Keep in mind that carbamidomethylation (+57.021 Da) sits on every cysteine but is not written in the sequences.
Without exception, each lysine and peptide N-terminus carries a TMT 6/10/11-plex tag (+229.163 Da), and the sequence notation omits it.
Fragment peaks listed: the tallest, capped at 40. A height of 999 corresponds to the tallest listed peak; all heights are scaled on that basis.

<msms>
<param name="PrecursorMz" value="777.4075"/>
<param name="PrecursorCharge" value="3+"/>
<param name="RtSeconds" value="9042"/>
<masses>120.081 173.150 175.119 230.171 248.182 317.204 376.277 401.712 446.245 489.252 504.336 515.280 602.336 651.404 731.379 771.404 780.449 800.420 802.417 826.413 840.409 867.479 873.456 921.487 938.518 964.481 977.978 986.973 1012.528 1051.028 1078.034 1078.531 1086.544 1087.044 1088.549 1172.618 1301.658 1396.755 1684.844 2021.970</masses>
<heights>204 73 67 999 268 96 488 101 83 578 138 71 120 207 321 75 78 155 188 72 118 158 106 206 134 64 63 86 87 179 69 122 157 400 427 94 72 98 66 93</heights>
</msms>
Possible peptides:
- SGDLEAARESFASEFQK (0.99)
Mass error: +2.2 ppm | Explained intensity: 66% | Bond coverage: 14 of 16 | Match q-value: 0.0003 | Protein: E3 ubiquitin-protein ligase DTX3L (DTX3L, Q8TDB6) | Observed mass: 2329.201 Da | Order not shown by the fragments: G2-D3, S10-F11
Peak annotations: [(230.17, "whole tag"), (489.25, "b3"), (376.28, "y1"), (731.38, "b5"), (651.40, "y3"), (921.49, "y14++"), (120.08, "imm(F)"), (802.42, "b6"), (867.48, "y5"), (800.42, "y12++"), (504.34, "y2"), (938.52, "y6"), (602.34, "b4"), (840.41, "b14++"), (873.46, "b7"), (317.20, "b1"), (1172.62, "y8"), (1012.53, "b8-NH3"), (780.45, "y4"), (771.40, "p-H2O+++"), (1301.66, "y9"), (515.28, "b8++"), (977.98, "b16++")]

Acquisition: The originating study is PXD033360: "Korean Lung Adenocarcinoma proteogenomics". Sample organism: Homo sapiens. Recorded for this sample: material: lung tissue; clinical group: never-smoker lung adenocarcinoma without EGFR or ALK alteration; extract: tryptic peptides, high-pH reversed-phase fraction, global proteome; fraction: 8. The proteins had been digested by trypsin. The spectra come from Q Exactive, and fragmentation was by HCD.